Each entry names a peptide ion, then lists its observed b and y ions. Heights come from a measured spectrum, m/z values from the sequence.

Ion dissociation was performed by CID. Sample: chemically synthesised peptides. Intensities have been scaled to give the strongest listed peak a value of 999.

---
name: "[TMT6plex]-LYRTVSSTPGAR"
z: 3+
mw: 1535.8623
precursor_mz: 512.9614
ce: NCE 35
data:
  175.119: 290  # y1
  200.619: 64  # y4^2
  303.178: 97  # y3
  331.713: 483  # b3^2
  343.254: 193  # b1
  382.237: 161  # b4^2
  400.230: 741  # y4
  431.771: 97  # b5^2
  475.287: 129  # b6^2
  501.278: 644  # y5
  506.318: 129  # b2
  518.803: 97  # b7^2
  569.327: 580  # b8^2
  588.310: 354  # y6
  597.815: 161  # y11^2
  617.853: 64  # b9^2
  646.364: 999  # b10^2
  675.342: 677  # y7
  681.883: 902  # b11^2
  774.410: 226  # y8
  875.458: 226  # y9
  1137.646: 32  # b8

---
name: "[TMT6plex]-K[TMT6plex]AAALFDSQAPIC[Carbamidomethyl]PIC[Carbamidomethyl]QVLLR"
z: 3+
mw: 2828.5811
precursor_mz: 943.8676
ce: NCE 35
data:
  365.255: 10  # b3^2
  401.287: 40  # y3
  457.315: 40  # b5^2
  499.794: 20  # y8^2
  500.355: 30  # y4
  530.850: 30  # b6^2
  579.810: 110  # y9^2
  587.428: 30  # b1
  588.363: 290  # b7^2
  628.414: 20  # y5
  631.879: 60  # b8^2
  658.465: 10  # b2
  684.878: 250  # y11^2
  695.908: 340  # b9^2
  720.397: 110  # y12^2
  731.427: 999  # b10^2
  779.953: 50  # b11^2
  784.426: 10  # y13^2
  788.445: 50  # y6
  800.539: 20  # b4
  827.942: 30  # y14^2
  836.495: 120  # b12^2
  885.456: 10  # y15^2
  901.529: 30  # y7
  913.624: 20  # b5
  916.511: 110  # b13^2
  998.582: 210  # y8
  1021.579: 50  # b15^2
  1060.692: 10  # b6
  1101.594: 20  # b16^2
  1158.612: 150  # y9
  1165.624: 20  # b17^2
  1175.719: 30  # b7
  1215.158: 50  # b18^2
  1262.751: 20  # b8
  1271.696: 90  # y10
  1328.242: 110  # b20^2
  1368.749: 490  # y11
  1390.809: 70  # b9
  1439.786: 70  # y12
  1461.847: 180  # b10
  1654.877: 30  # y14
  1671.983: 20  # b12

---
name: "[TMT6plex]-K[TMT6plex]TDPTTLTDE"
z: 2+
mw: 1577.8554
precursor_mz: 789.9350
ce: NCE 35
data:
  364.135: 10  # y3
  477.219: 10  # y4
  501.305: 40  # b5^2
  551.829: 100  # b6^2
  578.267: 10  # y5
  587.428: 130  # b1
  608.371: 270  # b7^2
  658.895: 250  # b8^2
  688.476: 30  # b2
  716.408: 999  # b9^2
  803.503: 689  # b3
  1001.603: 40  # b5
  1102.651: 20  # b6
  1215.735: 30  # b7

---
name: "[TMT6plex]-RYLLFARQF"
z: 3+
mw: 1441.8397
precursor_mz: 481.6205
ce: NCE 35
data:
  166.086: 105  # y1
  193.639: 105  # b1^2
  261.145: 105  # y4^2
  275.171: 105  # b2^2
  331.713: 105  # b3^2
  388.255: 210  # b4^2
  447.763: 999  # y7^2
  450.246: 105  # y3
  461.789: 473  # b5^2
  497.308: 368  # b6^2
  521.283: 421  # y4
  575.358: 473  # b7^2
  639.388: 105  # b8^2
  668.352: 631  # y5
  781.436: 210  # y6

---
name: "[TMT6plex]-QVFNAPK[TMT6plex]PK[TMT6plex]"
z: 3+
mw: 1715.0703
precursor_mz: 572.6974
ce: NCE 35
data:
  188.642: 14  # y1^2
  358.229: 315  # b1
  376.276: 110  # y1
  415.797: 14  # y3^2
  457.297: 246  # b2
  464.323: 999  # y4^2
  473.328: 821  # y2
  499.842: 342  # y5^2
  556.863: 233  # y6^2
  604.366: 82  # b3
  622.382: 917  # b7^2
  630.397: 342  # y7^2
  670.908: 41  # b8^2
  679.932: 356  # y8^2
  718.409: 219  # b4
  789.446: 328  # b5
  886.498: 27  # b6
  927.639: 137  # y4
  998.676: 14  # y5
  1112.719: 27  # y6

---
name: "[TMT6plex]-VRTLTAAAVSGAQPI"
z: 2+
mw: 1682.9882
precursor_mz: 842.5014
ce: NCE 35
data:
  471.800: 10  # b7^2
  507.319: 40  # b8^2
  556.853: 80  # b9^2
  628.880: 60  # b11^2
  664.398: 220  # b12^2
  699.471: 10  # b4
  728.428: 999  # b13^2
  742.409: 10  # y8
  776.954: 30  # b14^2
  800.519: 10  # b5
  871.556: 20  # b6
  942.593: 30  # b7
  1013.630: 60  # b8
  1112.699: 130  # b9
  1199.731: 40  # b10
  1256.752: 10  # b11
  1327.790: 80  # b12
  1455.848: 180  # b13

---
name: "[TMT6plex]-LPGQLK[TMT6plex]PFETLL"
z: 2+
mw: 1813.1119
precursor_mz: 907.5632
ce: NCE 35
data:
  343.254: 320  # b1
  440.307: 10  # b2
  475.276: 30  # y4
  497.328: 10  # b3
  548.368: 180  # b6^2
  596.895: 30  # b7^2
  625.387: 70  # b4
  670.429: 160  # b8^2
  719.397: 120  # y6
  734.950: 470  # b9^2
  736.440: 290  # y11^2
  738.471: 80  # b5
  785.474: 519  # b10^2
  842.016: 689  # b11^2
  1076.655: 150  # y7
  1095.729: 270  # b6
  1189.739: 80  # y8
  1317.798: 20  # y9
  1339.850: 20  # b8
  1374.819: 30  # y10
  1471.872: 999  # y11

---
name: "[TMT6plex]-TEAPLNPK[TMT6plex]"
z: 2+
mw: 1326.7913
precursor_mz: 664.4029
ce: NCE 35
data:
  331.218: 130  # b1
  376.276: 130  # y1
  399.258: 30  # y5^2
  460.260: 629  # b2
  473.328: 999  # y2
  499.298: 20  # y7^2
  531.298: 699  # b3
  587.371: 220  # y3
  628.350: 70  # b4
  700.456: 40  # y4
  741.434: 190  # b5
  797.508: 869  # y5
  855.477: 659  # b6
  868.545: 390  # y6
  952.530: 30  # b7
  997.588: 140  # y7

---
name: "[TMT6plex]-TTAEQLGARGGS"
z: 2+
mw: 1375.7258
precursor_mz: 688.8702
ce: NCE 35
data:
  331.218: 190  # b1
  376.194: 40  # y4
  432.266: 170  # b2
  437.723: 20  # y9^2
  447.231: 40  # y5
  503.303: 240  # b3
  504.252: 260  # y6
  579.327: 999  # b9^2
  607.838: 140  # b10^2
  617.337: 190  # y7
  632.345: 729  # b4
  636.349: 390  # b11^2
  745.395: 500  # y8
  760.404: 679  # b5
  873.488: 460  # b6
  874.438: 390  # y9
  930.509: 290  # b7
  945.475: 300  # y10
  1001.547: 260  # b8
  1046.522: 529  # y11
  1157.648: 30  # b9

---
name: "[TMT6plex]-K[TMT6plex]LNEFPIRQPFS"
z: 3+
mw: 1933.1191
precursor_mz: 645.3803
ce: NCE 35
data:
  253.118: 41  # y2
  294.218: 103  # b1^2
  350.171: 165  # y3
  350.760: 51  # b2^2
  407.781: 401  # b3^2
  422.737: 10  # y7^2
  472.302: 762  # b4^2
  478.230: 62  # y4
  496.272: 21  # y8^2
  545.837: 999  # b5^2
  587.428: 62  # b1
  594.363: 237  # b6^2
  617.814: 113  # y10^2
  634.331: 175  # y5
  650.905: 216  # b7^2
  700.512: 41  # b2
  728.956: 350  # b8^2
  747.415: 41  # y6
  792.985: 82  # b9^2
  814.555: 41  # b3
  841.511: 62  # b10^2
  844.468: 680  # y7
  915.046: 62  # b11^2
  943.598: 72  # b4
  991.536: 247  # y8
  1090.666: 72  # b5
  1120.579: 41  # y9
  1234.621: 51  # y10
  1300.803: 10  # b7
  1347.706: 41  # y11

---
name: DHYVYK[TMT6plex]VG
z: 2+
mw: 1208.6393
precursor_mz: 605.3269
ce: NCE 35
data:
  253.093: 240  # b2
  397.752: 50  # y5^2
  416.156: 380  # b3
  479.284: 10  # y6^2
  515.225: 290  # b4
  518.277: 669  # b6^2
  532.366: 170  # y3
  547.813: 170  # y7^2
  567.811: 999  # b7^2
  678.288: 100  # b5
  695.429: 500  # y4
  794.497: 340  # y5
  957.561: 320  # y6

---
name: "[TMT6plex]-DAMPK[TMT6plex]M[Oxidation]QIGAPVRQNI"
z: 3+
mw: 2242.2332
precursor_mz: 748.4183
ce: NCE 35
data:
  345.197: 500  # b1
  547.275: 500  # b3
  638.843: 500  # b7^2
  695.385: 999  # b8^2
  726.426: 999  # y6
  759.415: 500  # b10^2
  848.990: 999  # y13^2
  854.484: 999  # y8
  950.029: 999  # y15^2

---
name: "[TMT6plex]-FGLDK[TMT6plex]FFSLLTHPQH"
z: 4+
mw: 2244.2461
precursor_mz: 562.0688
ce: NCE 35
data:
  259.627: 30  # y4^2
  284.135: 10  # y2
  310.151: 30  # y5^2
  366.693: 30  # y6^2
  381.188: 260  # y3
  423.235: 40  # y7^2
  434.260: 20  # b2
  466.751: 40  # y8^2
  510.318: 270  # b5^2
  518.247: 70  # y4
  528.635: 70  # y11^3
  540.285: 40  # y9^2
  547.344: 50  # b3
  583.852: 390  # b6^2
  613.819: 70  # y10^2
  619.295: 250  # y5
  622.362: 160  # b12^3
  654.713: 20  # b13^3
  657.387: 150  # b7^2
  662.371: 90  # b4
  697.399: 999  # b14^3
  700.903: 529  # b8^2
  732.379: 190  # y6
  757.445: 659  # b9^2
  813.987: 240  # b10^2
  845.463: 50  # y7
  864.510: 250  # b11^2
  932.495: 100  # y8
  935.015: 10  # y14^2
  1079.563: 10  # y9

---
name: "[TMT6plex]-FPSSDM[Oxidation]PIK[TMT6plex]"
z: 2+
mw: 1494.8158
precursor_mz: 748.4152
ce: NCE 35
data:
  376.276: 190  # y1
  377.239: 470  # b1
  474.291: 10  # b2
  489.360: 20  # y2
  560.299: 130  # y8^2
  561.323: 30  # b3
  586.413: 230  # y3
  648.355: 30  # b4
  733.448: 230  # y4
  763.382: 999  # b5
  848.475: 30  # y5
  910.418: 80  # b6
  935.507: 20  # y6
  1022.539: 20  # y7
  1119.592: 470  # y8
  1120.555: 130  # b8